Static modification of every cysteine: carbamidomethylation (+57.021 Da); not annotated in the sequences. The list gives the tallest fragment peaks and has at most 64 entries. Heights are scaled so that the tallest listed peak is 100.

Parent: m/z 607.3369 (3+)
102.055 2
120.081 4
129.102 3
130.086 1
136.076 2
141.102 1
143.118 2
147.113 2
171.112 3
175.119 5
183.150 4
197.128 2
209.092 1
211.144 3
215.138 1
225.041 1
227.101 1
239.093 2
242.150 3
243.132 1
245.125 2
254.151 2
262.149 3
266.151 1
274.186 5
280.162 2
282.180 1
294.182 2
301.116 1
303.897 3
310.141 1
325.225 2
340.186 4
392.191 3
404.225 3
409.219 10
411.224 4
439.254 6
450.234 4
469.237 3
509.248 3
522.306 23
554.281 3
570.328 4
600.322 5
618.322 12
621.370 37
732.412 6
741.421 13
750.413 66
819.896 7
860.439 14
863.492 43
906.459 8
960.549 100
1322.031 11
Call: YKGTPALEPLEVIFSR
ID confidence: secure, 99%
Also possible: none close
Elemental formula: C85H134N20O24; Intensity explained: 79%; Bond coverage: 10 of 15; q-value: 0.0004
Assignments:
175.119	y1+
262.149	y2+
409.219	y3+
522.306	y4+
621.370	y5+
750.413	y6+
863.492	y7+
960.549	y8+
450.234	b4+
618.322	b6+
860.439	b8+
600.322	b11++
245.125	y2-NH3+
392.191	y3-NH3+
732.412	y6-H2O+
183.150	PL-CO internal
209.092	EP-H2O internal
211.144	PL internal
215.138	LE-CO internal
227.101	EP internal
243.132	LE internal
282.180	PAL internal
340.186	LEP internal
411.224	PALE internal
439.254	PLEV internal
102.055	immonium E
120.081	immonium F
136.076	immonium Y

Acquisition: The biological source of the sample is Polytomella sp. SAG 198.80. Sample conditions: strain: SAG 198.80; material: cells; medium: HAP medium with acetate (1 gC/L); time: exponential growth phase. Protease for the digest: trypsin. Instrument: Q Exactive HF.